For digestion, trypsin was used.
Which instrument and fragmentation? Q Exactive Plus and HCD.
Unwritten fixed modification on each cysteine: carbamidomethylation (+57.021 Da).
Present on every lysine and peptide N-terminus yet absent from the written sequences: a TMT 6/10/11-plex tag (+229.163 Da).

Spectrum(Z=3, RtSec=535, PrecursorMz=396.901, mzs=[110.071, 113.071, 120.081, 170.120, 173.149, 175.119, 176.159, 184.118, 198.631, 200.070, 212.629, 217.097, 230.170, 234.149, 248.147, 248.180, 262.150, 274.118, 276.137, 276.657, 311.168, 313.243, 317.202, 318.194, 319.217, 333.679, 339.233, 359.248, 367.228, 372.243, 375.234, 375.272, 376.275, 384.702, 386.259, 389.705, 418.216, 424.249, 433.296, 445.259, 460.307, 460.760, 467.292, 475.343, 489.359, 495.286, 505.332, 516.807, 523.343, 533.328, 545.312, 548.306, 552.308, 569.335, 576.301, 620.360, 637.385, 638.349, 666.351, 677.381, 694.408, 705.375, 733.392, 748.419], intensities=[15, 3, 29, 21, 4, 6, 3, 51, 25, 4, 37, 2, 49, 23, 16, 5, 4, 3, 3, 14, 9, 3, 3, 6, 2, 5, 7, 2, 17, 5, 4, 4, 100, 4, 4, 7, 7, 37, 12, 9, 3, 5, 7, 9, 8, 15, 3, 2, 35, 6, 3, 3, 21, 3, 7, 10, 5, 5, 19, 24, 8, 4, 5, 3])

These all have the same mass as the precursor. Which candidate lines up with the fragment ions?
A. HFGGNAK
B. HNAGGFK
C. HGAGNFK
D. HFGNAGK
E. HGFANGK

It's C: HGAGNFK. Counting the matched b and y ions gives 3 for A, 9 for B, 14 for C, 4 for D and 6 for E.

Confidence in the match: 0.99
Fragment ions: 110.071: H immonium; 120.081: F immonium; 184.118: b(1)^2; 212.629: b(2)^2; 230.170: intact tag; 248.147: b(3)^2; 276.657: b(4)^2; 333.679: b(5)^2; 339.233: a(1); 359.248: y(1)-17; 367.228: b(1); 376.275: y(1); 424.249: b(2); 467.292: a(3); 495.286: b(3); 505.332: y(2)-18; 523.343: y(2); 552.308: b(4); 620.360: y(3)-17; 637.385: y(3); 666.351: b(5); 677.381: y(4)-17; 694.408: y(4); 748.419: y(5)-17